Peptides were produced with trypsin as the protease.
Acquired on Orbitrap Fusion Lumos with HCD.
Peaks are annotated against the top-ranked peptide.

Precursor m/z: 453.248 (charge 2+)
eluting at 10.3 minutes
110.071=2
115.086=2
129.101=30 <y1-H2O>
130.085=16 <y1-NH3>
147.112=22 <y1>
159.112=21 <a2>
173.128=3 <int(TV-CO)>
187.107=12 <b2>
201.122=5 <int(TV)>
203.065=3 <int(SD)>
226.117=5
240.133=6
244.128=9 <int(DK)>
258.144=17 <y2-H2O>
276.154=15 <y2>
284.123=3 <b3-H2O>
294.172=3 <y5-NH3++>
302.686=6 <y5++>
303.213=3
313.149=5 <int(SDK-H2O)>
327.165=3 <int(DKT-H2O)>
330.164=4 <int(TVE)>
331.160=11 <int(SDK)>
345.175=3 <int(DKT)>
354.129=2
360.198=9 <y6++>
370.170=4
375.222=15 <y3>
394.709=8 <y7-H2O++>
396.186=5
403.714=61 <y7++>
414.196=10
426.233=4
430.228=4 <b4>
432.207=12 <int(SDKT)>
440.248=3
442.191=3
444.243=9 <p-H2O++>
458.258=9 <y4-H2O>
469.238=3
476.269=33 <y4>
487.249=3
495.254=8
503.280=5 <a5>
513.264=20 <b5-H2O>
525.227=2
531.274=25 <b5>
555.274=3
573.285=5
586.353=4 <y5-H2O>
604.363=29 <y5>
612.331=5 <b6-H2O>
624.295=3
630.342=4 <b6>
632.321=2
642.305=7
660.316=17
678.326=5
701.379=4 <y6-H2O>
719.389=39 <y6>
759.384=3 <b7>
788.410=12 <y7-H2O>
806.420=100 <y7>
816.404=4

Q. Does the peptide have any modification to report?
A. None to report.

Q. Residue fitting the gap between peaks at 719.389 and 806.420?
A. The match is serine (S): gap 87.031, residue mass 87.032.

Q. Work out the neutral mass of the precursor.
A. 904.481 Da, calculated as (m/z − 1.00728) × 2.

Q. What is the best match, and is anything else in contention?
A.
- VSDKTVEK [99%]

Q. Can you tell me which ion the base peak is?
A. Ion y7 is the peak at m/z 806.420: the last 7 residues (SDKTVEK), charge 1+.